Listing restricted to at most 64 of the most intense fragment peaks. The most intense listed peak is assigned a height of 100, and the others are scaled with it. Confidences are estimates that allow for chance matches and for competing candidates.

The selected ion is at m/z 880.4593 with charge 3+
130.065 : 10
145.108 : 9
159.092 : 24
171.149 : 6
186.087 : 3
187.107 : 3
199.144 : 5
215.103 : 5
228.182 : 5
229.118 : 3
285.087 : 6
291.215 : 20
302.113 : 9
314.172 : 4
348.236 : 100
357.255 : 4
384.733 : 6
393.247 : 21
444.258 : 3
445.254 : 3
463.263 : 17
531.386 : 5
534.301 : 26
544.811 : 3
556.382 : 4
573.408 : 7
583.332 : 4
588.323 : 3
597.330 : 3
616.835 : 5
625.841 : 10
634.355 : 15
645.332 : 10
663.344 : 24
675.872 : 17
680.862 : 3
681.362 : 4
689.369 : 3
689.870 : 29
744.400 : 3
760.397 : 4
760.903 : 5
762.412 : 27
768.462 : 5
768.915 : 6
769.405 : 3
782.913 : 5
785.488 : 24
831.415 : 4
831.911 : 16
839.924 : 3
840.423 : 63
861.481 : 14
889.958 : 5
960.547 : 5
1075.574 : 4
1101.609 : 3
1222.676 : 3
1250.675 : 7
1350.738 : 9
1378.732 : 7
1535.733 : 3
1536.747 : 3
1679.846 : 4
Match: [+144.1021]-K[+144.1021]RPDFSSSGQWDVVVEADGK[+144.1021]
How sure: 99%
Close rivals: -
Mods: an iTRAQ 4-plex tag on the N-terminus, an iTRAQ 4-plex tag on K1 and an iTRAQ 4-plex tag on K20; Elemental formula: C108[13C]9H183N30[15N]3O36; Precursor error: -5.9 ppm; Bonds covered: 14 of 19; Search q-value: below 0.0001; Source protein: Flavin-containing monooxygenase (Gm4846, B2RWH8); Taxon: Mus musculus
Ions assigned: 348.236 y2 | 840.423 b12 2+ | 689.870 b10 2+ | 762.412 y6 | 534.301 y4 | 159.092 immonium W | 785.488 b4 | 663.344 y5 | 393.247 b4 2+ | 291.215 y1 | 463.263 y3 | 831.911 b12-NH3 2+ | 861.481 y7 | 645.332 y5-H2O | 625.841 b9 2+ | 145.108 intact tag | 1350.738 a10 | 302.113 int. WD | 573.408 b2 | 1250.675 b9 | 1378.732 b10 | 171.149 int. VV-CO | 384.733 b4-NH3 2+ | 768.462 b4-NH3 | 199.144 int. VV | 960.547 y8 | 616.835 b9-H2O 2+ | 782.913 b11 2+ | 215.103 int. DV | 889.958 b13 2+ | 831.415 b12-H2O 2+ | 1075.574 y9 | 314.172 int. DVV | 556.382 b2-NH3 | 681.362 b10-NH3 2+ | 1679.846 b12 | 1222.676 a9 | 744.400 y6-H2O | 187.107 int. DV-CO | 597.330 b8 2+ | 588.323 b8-H2O 2+ | 680.862 b10-H2O 2+ | 445.254 y3-H2O | 544.811 b7-H2O 2+ | 186.087 int. GQ | 229.118 int. VE

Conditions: The specimen is from Mus musculus. Experimental condition: material: sperm; itraq mix: Cmtm4 knockout and wild type. The peptides come from proteins digested with trypsin. MS used: Q Exactive.